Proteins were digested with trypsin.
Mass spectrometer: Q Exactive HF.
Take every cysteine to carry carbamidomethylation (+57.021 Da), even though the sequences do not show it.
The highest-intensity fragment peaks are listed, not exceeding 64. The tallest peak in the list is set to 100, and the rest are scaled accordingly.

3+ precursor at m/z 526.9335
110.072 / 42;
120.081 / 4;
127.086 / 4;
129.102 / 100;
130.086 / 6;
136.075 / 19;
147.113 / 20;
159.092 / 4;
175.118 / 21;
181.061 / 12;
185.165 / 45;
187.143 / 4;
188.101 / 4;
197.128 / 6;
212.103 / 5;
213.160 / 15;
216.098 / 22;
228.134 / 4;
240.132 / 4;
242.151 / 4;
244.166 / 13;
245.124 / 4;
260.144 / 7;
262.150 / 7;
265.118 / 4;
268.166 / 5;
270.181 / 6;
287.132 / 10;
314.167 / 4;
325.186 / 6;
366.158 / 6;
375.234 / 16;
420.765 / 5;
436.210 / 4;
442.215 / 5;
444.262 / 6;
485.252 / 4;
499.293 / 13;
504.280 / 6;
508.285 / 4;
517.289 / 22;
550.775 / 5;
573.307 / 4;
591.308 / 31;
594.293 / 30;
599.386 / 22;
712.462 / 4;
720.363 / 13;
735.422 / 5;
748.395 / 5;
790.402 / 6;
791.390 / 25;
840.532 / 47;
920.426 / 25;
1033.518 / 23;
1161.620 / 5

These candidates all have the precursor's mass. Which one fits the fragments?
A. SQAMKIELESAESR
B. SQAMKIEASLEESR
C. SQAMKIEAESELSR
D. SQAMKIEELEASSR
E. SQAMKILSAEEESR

Result: C, SQAMKIEAESELSR. Looking at matched b and y ions, we get 8 for A, 9 for B, 12 for C, 8 for D and 7 for E.

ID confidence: almost certain
Assignments:
175.118 y1
188.101 a2
216.098 b2
245.124 y2-NH3
262.150 y2
287.132 b3
375.234 y3
444.262 int(AMKI)
504.280 y4
573.307 y5-H2O
591.308 y5
720.363 y6
791.390 y7
920.426 y8
1033.518 y9
1161.620 y10